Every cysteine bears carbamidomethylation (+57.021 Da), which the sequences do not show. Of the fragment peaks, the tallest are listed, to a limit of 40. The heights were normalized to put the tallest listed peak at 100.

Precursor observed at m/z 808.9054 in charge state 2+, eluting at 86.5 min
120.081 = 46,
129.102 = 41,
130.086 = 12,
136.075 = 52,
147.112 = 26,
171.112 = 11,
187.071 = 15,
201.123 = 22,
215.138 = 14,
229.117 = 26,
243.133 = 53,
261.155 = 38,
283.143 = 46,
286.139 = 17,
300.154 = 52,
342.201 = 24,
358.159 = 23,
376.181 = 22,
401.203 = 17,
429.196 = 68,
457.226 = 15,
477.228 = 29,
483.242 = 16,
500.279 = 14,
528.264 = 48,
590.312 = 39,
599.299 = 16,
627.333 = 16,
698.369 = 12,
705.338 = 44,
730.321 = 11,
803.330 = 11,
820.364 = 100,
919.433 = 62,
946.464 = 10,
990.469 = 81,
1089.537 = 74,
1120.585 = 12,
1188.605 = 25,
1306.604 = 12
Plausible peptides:
1. ADLEVVAVN[Deamidated]DLTDNK (confidence 0.50)
2. ADIEVVAVN[Deamidated]DLTDNK (confidence 0.50)
Neutral mass: 1615.796 Da
Fragment annotation for the first candidate: 820.364 y7 | 990.469 y9 | 1089.537 y10 | 429.196 b4 | 919.433 y8 | 243.133 internal LE | 300.154 b3 | 528.264 b5 | 705.338 y6 | 129.102 y1-18 | 590.312 y5 | 261.155 y2 | 477.228 y4 | 229.117 internal DL | 147.112 y1 | 1188.605 y11 | 342.201 internal LEV | 358.159 internal DLE | 376.181 y3 | 201.123 internal DL-28 | 286.139 internal AVN[Deamidated] | 401.203 a4 | 627.333 b6 | 457.226 internal DLEV | 187.071 b2 | 215.138 internal LT | 130.086 y1-17 | 698.369 b7 | 171.112 internal VA

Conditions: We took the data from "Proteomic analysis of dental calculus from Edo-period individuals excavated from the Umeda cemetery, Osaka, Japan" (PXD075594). Sample conditions: organism: Homo sapiens; material: dental calculus (archaeological). Digestion enzyme: trypsin. These are HCD spectra acquired on Q Exactive Plus.